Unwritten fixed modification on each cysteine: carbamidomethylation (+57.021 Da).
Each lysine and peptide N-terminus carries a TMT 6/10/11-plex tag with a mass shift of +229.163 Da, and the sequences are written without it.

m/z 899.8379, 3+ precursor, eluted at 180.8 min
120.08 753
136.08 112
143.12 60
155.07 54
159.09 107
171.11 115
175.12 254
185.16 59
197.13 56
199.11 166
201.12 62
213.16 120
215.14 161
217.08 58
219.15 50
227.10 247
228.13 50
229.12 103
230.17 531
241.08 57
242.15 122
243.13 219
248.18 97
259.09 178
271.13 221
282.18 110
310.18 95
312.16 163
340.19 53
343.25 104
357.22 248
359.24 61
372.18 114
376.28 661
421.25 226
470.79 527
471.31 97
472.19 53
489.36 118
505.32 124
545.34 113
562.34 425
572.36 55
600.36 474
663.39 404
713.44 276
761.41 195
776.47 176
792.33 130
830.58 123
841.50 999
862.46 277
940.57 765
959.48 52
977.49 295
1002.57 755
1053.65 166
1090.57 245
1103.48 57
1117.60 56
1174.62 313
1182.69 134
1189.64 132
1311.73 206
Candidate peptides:
#1 LQELQVLEEVLGDPELTGEK (very high)
PTMs: only the fixed ones | Explained intensity: 64% | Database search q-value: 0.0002 | Protein: Connector enhancer of kinase suppressor of ras 1 (CNKSR1, Q969H4) | Precursor neutral mass: 2696.492 Da | Order taken from the database: V10-L11, P14-E15
Annotated peaks: 841.50 = b5, 940.57 = b6, 1002.57 = y7, 376.28 = y1, 230.17 = cleaved tag, 600.36 = b3, 562.34 = y3, 663.39 = y4, 1174.62 = y9, 713.44 = b4, 227.10 = internal PE, 243.13 = internal EL, 1311.73 = b9, 259.09 = internal EE, 776.47 = y5, 199.11 = internal PE-CO, 1053.65 = b7, 215.14 = internal LT, 1182.69 = b8, 505.32 = y2, 242.15 = internal LQ, 213.16 = internal VL, 171.11 = internal LG, 372.18 = internal LEE, 343.25 = b1, 229.12 = internal EV, 471.31 = b2, 201.12 = internal EV-CO, 143.12 = internal LG-CO, 185.16 = internal VL-CO, 241.08 = internal EE-H2O, 197.13 = internal LT-H2O, 1117.60 = y8, 572.36 = a3, 340.19 = internal PEL, 228.13 = internal QV

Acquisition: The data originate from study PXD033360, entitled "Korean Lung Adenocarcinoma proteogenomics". The sample originates from Homo sapiens. Experimental condition: material: lung tissue; clinical group: never-smoker lung adenocarcinoma without EGFR or ALK alteration; extract: tryptic peptides, high-pH reversed-phase fraction, global proteome; fraction: 10. Proteins were subjected to digestion with trypsin. Measured on Q Exactive (HCD).